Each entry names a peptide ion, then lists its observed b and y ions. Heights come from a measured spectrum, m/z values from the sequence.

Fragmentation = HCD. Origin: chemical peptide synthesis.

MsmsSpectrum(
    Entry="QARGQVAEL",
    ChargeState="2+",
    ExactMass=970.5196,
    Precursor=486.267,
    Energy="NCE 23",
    peak_list=[
    (132.102, 0.250, "y1"),
    (200.103, 0.020, "b2"),
    (261.145, 0.220, "y2"),
    (271.146, 0.020, "b5++"),
    (320.680, 0.220, "b6++"),
    (332.182, 0.120, "y3"),
    (356.204, 0.410, "b3"),
    (413.226, 0.020, "b4"),
    (420.720, 0.850, "b8++"),
    (431.250, 0.030, "y4"),
    (541.284, 0.130, "b5"),
    (640.353, 0.460, "b6"),
    (711.390, 1.000, "b7"),
    (772.431, 0.030, "y7"),
    (840.432, 0.560, "b8"),
    (843.468, 0.010, "y8")
]
)

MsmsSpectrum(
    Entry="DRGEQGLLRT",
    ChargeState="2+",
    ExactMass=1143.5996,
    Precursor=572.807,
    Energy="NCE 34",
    peak_list=[
    (120.066, 0.100, "y1"),
    (272.135, 0.120, "b2"),
    (276.167, 0.070, "y2"),
    (322.143, 0.020, "b6++"),
    (329.157, 0.020, "b3"),
    (378.685, 0.020, "b7++"),
    (389.251, 0.050, "y3"),
    (458.199, 0.100, "b4"),
    (502.335, 0.020, "y4"),
    (513.278, 0.310, "b9++"),
    (515.294, 1.000, "y9++"),
    (559.356, 0.130, "y5"),
    (586.258, 0.030, "b5"),
    (643.279, 0.090, "b6"),
    (687.415, 0.110, "y6"),
    (756.363, 0.140, "b7"),
    (816.457, 0.020, "y7"),
    (869.448, 0.060, "b8"),
    (873.479, 0.150, "y8")
]
)

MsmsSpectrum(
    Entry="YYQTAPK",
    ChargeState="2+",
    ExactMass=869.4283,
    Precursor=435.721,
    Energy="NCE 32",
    peak_list=[
    (147.113, 0.110, "y1"),
    (244.166, 1.000, "y2"),
    (315.203, 0.240, "y3"),
    (327.134, 0.070, "b2"),
    (354.190, 0.010, "y6++"),
    (416.250, 0.230, "y4"),
    (455.193, 0.020, "b3"),
    (544.309, 0.440, "y5"),
    (707.372, 0.520, "y6")
]
)

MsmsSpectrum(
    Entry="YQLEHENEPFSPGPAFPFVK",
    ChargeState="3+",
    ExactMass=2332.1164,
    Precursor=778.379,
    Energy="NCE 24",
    peak_list=[
    (147.113, 0.040, "y1"),
    (246.181, 0.020, "y2"),
    (292.129, 0.090, "b2"),
    (403.234, 0.200, "y7++"),
    (405.213, 0.010, "b3"),
    (431.745, 0.040, "y8++"),
    (457.704, 0.010, "b7++"),
    (480.271, 1.000, "y9++"),
    (490.302, 0.180, "y4"),
    (522.225, 0.070, "b8++"),
    (523.787, 0.320, "y10++"),
    (570.751, 0.290, "b9++"),
    (637.371, 0.040, "y5"),
    (644.286, 0.130, "b10++"),
    (645.848, 0.140, "y12++"),
    (671.315, 0.020, "b5"),
    (687.802, 0.230, "b11++"),
    (708.408, 0.020, "y6"),
    (736.328, 0.010, "b12++"),
    (764.839, 0.030, "b13++"),
    (800.357, 0.020, "b6"),
    (805.461, 0.190, "y7"),
    (848.884, 0.010, "b15++"),
    (862.482, 0.210, "y8"),
    (900.441, 0.020, "y16++"),
    (914.400, 0.050, "b7"),
    (922.418, 0.020, "b16++"),
    (959.535, 0.720, "y9"),
    (1021.505, 0.030, "y18++"),
    (1043.443, 0.370, "b8"),
    (1046.567, 0.190, "y10"),
    (1193.635, 0.030, "y11"),
    (1287.564, 0.140, "b10"),
    (1290.688, 0.020, "y12"),
    (1374.596, 0.210, "b11")
]
)

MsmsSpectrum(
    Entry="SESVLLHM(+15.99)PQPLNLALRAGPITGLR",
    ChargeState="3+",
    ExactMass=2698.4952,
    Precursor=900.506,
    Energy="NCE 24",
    peak_list=[
    (894.036, 1.000, "y17++"),
    (913.445, 0.250, "b8"),
    (967.554, 0.375, "y18++"),
    (1036.083, 0.375, "y19++"),
    (1092.625, 0.125, "y20++")
]
)

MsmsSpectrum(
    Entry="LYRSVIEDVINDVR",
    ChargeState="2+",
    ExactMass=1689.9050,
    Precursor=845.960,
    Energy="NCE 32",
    peak_list=[
    (175.119, 0.130, "y1"),
    (274.187, 1.000, "y2"),
    (277.155, 0.020, "b2"),
    (433.256, 0.060, "b3"),
    (503.257, 0.020, "y4"),
    (616.341, 0.020, "y5"),
    (619.356, 0.020, "b5"),
    (715.410, 0.190, "y6"),
    (732.440, 0.020, "b6"),
    (830.437, 0.060, "y7"),
    (861.483, 0.050, "b7"),
    (959.479, 0.050, "y8"),
    (976.510, 0.230, "b8"),
    (1072.563, 0.050, "y9"),
    (1075.578, 0.040, "b9"),
    (1171.632, 0.020, "y10"),
    (1188.662, 0.030, "b10"),
    (1258.664, 0.060, "y11"),
    (1302.705, 0.010, "b11"),
    (1417.732, 0.370, "b12"),
    (1516.801, 0.010, "b13")
]
)

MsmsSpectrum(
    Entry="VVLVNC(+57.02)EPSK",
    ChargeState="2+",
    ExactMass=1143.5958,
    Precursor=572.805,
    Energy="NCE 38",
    peak_list=[
    (147.113, 0.080, "y1"),
    (199.144, 0.860, "b2"),
    (234.145, 0.140, "y2"),
    (312.228, 0.170, "b3"),
    (331.198, 1.000, "y3"),
    (460.240, 0.080, "y4"),
    (620.271, 0.190, "y5"),
    (734.314, 0.540, "y6"),
    (833.382, 0.380, "y7"),
    (946.466, 0.390, "y8"),
    (1045.535, 0.040, "y9")
]
)